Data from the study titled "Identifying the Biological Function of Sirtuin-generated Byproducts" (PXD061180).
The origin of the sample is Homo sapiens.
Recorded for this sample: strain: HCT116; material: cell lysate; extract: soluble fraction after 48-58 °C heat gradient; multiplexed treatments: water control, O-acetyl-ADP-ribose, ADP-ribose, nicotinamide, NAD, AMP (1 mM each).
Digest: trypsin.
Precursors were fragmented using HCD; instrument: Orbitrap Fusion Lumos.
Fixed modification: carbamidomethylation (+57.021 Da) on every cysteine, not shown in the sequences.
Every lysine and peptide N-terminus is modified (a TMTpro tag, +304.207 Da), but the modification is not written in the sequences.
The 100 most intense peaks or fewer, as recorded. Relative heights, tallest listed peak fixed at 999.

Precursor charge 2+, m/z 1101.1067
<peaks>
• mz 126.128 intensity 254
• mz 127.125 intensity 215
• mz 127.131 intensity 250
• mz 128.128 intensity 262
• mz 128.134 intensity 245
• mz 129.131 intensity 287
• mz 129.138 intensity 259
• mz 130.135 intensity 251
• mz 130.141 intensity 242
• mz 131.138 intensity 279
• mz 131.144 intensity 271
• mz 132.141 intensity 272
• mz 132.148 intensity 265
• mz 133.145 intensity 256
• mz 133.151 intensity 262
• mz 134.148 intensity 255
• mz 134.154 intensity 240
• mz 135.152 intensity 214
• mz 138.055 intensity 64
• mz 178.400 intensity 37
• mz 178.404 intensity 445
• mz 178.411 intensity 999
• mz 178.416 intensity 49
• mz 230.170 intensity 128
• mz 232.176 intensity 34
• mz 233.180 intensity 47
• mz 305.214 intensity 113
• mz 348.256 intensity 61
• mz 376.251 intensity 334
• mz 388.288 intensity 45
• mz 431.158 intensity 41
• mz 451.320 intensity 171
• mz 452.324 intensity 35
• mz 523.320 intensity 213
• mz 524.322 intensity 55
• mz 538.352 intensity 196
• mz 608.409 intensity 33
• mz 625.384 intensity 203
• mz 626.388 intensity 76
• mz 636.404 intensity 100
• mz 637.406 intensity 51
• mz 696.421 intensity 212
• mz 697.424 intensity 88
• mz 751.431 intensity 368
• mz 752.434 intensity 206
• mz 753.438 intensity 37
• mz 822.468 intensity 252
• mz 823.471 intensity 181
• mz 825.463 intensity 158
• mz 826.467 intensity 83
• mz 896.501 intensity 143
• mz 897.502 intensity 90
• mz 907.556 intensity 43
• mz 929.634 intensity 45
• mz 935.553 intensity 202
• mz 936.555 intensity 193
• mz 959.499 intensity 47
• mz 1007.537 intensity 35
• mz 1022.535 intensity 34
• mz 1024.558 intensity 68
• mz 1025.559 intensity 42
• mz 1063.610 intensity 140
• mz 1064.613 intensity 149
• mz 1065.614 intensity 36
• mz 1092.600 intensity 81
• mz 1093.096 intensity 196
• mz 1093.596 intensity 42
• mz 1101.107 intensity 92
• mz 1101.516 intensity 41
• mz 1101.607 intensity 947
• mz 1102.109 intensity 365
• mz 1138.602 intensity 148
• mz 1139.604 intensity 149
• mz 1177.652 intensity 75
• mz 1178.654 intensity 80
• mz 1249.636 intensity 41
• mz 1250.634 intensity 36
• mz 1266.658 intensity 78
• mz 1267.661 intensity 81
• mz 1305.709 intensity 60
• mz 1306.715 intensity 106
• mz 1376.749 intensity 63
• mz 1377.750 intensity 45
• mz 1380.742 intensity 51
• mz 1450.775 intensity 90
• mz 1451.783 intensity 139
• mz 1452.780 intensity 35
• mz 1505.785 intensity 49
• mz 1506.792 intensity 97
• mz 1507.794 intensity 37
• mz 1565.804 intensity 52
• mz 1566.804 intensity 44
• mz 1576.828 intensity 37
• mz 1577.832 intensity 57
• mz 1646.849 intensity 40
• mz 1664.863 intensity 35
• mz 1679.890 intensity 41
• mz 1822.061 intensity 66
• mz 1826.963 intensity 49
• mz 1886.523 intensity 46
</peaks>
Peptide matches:
  AFLDALQNQAEASSK: 99%
Elemental formula: C84[13C]14H159N21[15N]4O31
Backbone bonds with an ion: 14 of 14
Protein: Heat shock protein 75 kDa, mitochondrial (TRAP1, Q12931)
Observed mass: 2200.199 Da
Fragment annotation:
ion	m/z
tag reporter	126.128
tag reporter	127.125
tag reporter	127.131
tag reporter	128.128
tag reporter	128.134
tag reporter	129.131
tag reporter	129.138
tag reporter	130.135
tag reporter	130.141
tag reporter	131.138
tag reporter	131.144
tag reporter	132.141
tag reporter	132.148
tag reporter	133.145
tag reporter	133.151
tag reporter	134.148
tag reporter	134.154
tag reporter	135.152
tag ion	305.214
a1	348.256
b1	376.251
y1	451.320
y1 iso1	452.324
b2	523.320
b2 iso1	524.322
y2	538.352
a3	608.409
y3	625.384
y3 iso1	626.388
b3	636.404
b3 iso1	637.406
y4	696.421
y4 iso1	697.424
b4	751.431
b4 iso1	752.434
b4 iso2	753.438
b5	822.468
b5 iso1	823.471
y5	825.463
y5 iso1	826.467
y6	896.501
y6 iso1	897.502
a6	907.556
b6	935.553
b6 iso1	936.555
y7-NH3	1007.537
y7	1024.558
y7 iso1	1025.559
b7	1063.610
b7 iso1	1064.613
b7 iso2	1065.614
p-NH3++	1092.600
p-NH3++ iso1	1093.096
p-NH3++ iso2	1093.596
p++	1101.107
y8	1138.602
y8 iso1	1139.604
b8	1177.652
b8 iso1	1178.654
y9-NH3	1249.636
y9-NH3 iso1	1250.634
y9	1266.658
y9 iso1	1267.661
b9	1305.709
b10	1376.749
b10 iso1	1377.750
y11	1450.775
y11 iso1	1451.783
y11 iso2	1452.780
b11	1505.785
y12	1565.804
y12 iso1	1566.804
b12	1576.828
b12 iso1	1577.832
b13-NH3	1646.849